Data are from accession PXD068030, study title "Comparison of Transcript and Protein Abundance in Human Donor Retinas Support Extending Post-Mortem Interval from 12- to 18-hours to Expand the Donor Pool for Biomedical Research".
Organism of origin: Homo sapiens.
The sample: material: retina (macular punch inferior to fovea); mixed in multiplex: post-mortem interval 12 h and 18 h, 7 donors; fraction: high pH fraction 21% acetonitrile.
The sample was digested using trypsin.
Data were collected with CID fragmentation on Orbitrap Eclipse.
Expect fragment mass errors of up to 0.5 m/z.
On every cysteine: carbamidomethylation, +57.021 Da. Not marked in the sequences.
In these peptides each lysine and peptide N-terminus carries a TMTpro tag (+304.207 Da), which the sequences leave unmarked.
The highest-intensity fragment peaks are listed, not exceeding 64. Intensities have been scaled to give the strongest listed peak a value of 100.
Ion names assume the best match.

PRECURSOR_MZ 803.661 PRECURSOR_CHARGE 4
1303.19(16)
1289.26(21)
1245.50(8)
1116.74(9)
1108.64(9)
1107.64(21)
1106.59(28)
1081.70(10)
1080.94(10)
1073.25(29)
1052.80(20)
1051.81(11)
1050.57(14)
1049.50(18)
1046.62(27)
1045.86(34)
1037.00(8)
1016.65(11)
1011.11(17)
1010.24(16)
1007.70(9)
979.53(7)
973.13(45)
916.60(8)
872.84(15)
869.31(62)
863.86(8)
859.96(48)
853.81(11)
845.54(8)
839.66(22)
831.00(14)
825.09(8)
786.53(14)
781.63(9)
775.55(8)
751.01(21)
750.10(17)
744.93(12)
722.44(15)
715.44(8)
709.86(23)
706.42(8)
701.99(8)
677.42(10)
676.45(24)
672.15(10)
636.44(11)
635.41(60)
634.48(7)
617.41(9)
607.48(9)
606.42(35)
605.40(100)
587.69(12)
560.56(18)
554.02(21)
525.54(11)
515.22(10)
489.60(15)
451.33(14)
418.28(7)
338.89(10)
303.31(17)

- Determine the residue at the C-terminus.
  The residue is lysine (K).

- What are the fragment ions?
  y1 = 451.33 | y3 = 635.41 | y4 = 722.44 | y9²⁺ = 634.48 | b12²⁺ = 872.84 | b13²⁺ = 916.60 | b14²⁺ = 973.13 | b15²⁺ = 1016.65 | b16²⁺ = 1073.25 | b17²⁺ = 1116.74 | b19²⁺ = 1245.50 | b20²⁺ = 1289.26 | y3-H2O = 617.41 | y7-H2O = 1049.50 | b15-H2O²⁺ = 1007.70 | y7-H2O isotope = 1050.57

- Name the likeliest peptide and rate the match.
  {"DRWPEVSPEDTQSLSLSEESPSK": 0.99}

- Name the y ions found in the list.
  y1, y3, y4 and y9.

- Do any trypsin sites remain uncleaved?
  The enzyme failed to cut after R2, giving a count of 1.

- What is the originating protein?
  Microtubule-associated protein 1A (MAP1A, P78559), residues 1184 to 1206.